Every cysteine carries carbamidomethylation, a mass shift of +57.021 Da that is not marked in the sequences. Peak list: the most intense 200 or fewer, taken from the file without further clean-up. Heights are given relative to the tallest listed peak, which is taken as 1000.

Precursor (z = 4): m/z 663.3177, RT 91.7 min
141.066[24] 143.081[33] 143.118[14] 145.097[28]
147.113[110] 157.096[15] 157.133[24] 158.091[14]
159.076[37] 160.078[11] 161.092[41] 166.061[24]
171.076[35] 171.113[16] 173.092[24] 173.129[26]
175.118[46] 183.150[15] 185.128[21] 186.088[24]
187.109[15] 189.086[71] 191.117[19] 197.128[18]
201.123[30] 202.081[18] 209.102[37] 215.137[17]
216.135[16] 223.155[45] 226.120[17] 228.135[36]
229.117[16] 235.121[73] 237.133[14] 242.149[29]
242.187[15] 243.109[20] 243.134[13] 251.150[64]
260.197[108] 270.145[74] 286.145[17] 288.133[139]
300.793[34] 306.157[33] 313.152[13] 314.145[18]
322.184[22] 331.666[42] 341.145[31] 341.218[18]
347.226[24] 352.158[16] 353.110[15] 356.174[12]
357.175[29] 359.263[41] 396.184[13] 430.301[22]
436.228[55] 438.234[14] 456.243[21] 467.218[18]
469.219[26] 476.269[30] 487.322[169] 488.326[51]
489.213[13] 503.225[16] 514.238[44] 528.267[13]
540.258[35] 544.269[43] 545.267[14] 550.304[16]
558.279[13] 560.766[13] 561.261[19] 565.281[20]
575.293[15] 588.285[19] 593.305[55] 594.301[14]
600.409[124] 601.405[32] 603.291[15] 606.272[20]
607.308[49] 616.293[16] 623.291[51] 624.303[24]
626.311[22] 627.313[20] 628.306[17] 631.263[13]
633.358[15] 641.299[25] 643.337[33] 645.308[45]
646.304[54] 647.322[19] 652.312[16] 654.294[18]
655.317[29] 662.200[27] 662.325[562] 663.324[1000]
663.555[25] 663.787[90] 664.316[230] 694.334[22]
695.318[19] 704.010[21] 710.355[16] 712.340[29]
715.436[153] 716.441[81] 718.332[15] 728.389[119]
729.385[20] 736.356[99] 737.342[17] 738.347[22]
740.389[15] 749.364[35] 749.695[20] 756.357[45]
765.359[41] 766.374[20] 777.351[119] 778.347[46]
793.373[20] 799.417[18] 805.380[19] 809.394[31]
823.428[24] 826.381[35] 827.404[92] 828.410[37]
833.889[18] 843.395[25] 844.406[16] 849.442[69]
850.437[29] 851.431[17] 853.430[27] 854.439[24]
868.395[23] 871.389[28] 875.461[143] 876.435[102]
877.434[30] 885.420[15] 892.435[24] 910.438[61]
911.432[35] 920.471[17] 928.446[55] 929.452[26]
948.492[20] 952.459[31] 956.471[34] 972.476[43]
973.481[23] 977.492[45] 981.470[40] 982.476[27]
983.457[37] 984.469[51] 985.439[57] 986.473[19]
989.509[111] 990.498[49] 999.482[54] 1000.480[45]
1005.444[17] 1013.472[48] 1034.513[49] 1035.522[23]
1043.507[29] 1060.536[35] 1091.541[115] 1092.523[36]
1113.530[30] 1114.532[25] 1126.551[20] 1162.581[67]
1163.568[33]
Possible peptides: {"GTFAHLS[Formyl]ELHCDKLHVDPENFR": 0.75, "another sequence or form": 0.25}
Measured neutral mass: 2649.242 Da
Peak assignments:
141.066: b2-H2O
158.091: y1-NH3
159.076: b2
160.078: b2 isotope
175.118: y1
288.133: b3-H2O
322.184: y2
331.666: y5++
341.145: PEN internal
352.158: HVD internal
436.228: y3
514.238: b5
561.261: b10++
565.281: y4
645.308: y5-NH3
756.357: y12-H2O++
765.359: y12++
777.351: y6
833.889: y13++
843.395: a8
844.406: a8 isotope
871.389: b8
928.446: b16-H2O++
984.469: b9
1013.472: y8
1043.507: b18++
1126.551: y9

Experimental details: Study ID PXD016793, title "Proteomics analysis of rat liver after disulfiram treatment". This sample is of Rattus norvegicus origin. The sample: strain: Sprague-Dawley; material: liver; treatment: disulfiram; dose: 100 mg/kg body weight; medium: standard diet; time: 12 weeks. The proteins were cleaved with trypsin. The spectra come from Q Exactive, and fragmentation was by HCD.